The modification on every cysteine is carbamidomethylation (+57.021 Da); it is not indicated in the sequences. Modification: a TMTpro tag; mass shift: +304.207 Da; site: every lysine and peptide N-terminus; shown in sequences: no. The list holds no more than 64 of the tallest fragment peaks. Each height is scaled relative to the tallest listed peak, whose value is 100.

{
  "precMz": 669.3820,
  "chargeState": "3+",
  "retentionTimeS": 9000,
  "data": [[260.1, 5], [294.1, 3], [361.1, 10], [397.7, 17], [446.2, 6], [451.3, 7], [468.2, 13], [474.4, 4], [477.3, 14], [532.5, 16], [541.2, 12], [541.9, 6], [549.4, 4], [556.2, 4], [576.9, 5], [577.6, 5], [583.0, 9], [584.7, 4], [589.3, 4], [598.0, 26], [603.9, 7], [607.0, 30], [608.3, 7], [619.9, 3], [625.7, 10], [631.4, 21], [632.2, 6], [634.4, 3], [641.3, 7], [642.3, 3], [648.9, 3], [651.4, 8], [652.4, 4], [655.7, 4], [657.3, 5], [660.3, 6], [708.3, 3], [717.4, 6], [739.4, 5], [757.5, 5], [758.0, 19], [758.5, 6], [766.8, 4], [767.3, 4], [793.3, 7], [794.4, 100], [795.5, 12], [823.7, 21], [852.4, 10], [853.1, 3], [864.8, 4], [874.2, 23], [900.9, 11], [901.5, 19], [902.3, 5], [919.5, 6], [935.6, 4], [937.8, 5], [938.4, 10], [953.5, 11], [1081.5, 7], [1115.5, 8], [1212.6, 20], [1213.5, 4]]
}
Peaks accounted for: 260.1 y2; 361.1 y3; 474.4 y4; 660.3 y6; 919.5 y9; 1115.5 y11; 1212.6 y12; 631.4 b3; 794.4 b4; 397.7 b4++; 608.3 b9++; 717.4 b11++; 823.7 b13++; 874.2 b14++; 938.4 b15++; 708.3 b11-H2O++; 758.0 b12-H2O++; 795.5 b4 isotope; 1213.5 y12 isotope
Candidate: VQVYPPVGAMSVLTQL
Posterior probability: 0.99
Molecular formula: C86[13C]7H153N19[15N]2O25S
Theoretical neutral mass: 2005.1243 Da
Error: -0.1 ppm
Explained intensity: 47%
Cleavages seen: 11 of 15
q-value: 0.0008
Protein: S-arrestin (Sag, P20443)
Position in protein: 89-104
Species: Mus musculus
Cleavage: one end was not made by the enzyme

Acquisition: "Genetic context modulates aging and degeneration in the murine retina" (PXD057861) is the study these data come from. Origin (species): Mus musculus. Sample conditions: material: retina; mixed conditions: nine mouse strains at 4, 12 and 18 months, both sexes, plus pooled carrier channel. Digestion enzyme: trypsin. Precursors were fragmented using CID; instrument: Orbitrap Eclipse. Fragment m/z values are accurate only to about 0.5.